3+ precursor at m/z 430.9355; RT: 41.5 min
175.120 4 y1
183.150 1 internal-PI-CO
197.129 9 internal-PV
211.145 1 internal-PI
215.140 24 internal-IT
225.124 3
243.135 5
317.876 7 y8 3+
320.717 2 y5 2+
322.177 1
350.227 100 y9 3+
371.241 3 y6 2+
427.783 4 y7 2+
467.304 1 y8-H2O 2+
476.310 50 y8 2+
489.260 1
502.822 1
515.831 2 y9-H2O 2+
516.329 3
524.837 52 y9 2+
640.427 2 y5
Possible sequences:
1) KNPPITPVLRR [90%]
Molecular formula: C58H103N19O14 | Monoisotopic mass: 1289.7932 Da | Precursor mass error: -6.6 ppm | Explained intensity: 95% | Bonds covered: 6 of 10 | Measured neutral mass: 1289.785 Da | Stretches of unproven order: K1-N2, P7-R10

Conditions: The analysed material came from Homo sapiens. Fragmentation was done with HCD.